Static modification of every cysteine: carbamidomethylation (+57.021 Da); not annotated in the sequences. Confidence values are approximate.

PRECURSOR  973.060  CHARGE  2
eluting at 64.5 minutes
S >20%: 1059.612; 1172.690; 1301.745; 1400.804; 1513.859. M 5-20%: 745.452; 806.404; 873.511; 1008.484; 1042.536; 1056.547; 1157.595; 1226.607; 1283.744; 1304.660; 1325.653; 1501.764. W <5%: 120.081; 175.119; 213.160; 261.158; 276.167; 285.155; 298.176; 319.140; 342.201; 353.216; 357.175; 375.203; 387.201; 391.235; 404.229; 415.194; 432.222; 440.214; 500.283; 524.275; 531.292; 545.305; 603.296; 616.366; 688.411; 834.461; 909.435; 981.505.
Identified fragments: [(1301.745, "y12"), (1400.804, "y13"), (1059.612, "y10"), (1172.690, "y11"), (745.452, "y7"), (873.511, "y8"), (432.222, "b4"), (415.194, "b4-NH3"), (285.155, "b3"), (319.140, "GNF internal"), (120.081, "immonium F"), (404.229, "a4"), (545.305, "b5"), (175.119, "y1"), (375.203, "NFL internal"), (342.201, "LVE internal"), (276.167, "y2"), (261.158, "FL internal"), (213.160, "LV internal")]
Potential peptides: {"IGNFLVELSVQGSVLLTR": 0.99}
Molecular formula: C88H149N23O26
Intensity explained: 65%
Backbone bonds with an ion: 10 of 17
Measured neutral mass: 1944.105 Da
Order not fixed by the main ion series: I1-N3, S9-V10, G12-L16

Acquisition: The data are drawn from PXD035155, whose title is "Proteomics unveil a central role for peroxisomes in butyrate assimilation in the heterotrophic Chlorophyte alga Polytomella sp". The sample was taken from Polytomella sp. SAG 198.80. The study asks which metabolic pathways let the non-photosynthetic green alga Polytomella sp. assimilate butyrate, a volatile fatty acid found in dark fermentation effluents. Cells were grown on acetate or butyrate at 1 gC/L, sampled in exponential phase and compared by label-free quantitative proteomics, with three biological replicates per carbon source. The sample: strain: SAG 198.80; material: cells; medium: HBP medium with butyrate (1 gC/L); time: exponential growth phase. Enzyme: trypsin. Mass spectrometer: Q Exactive HF.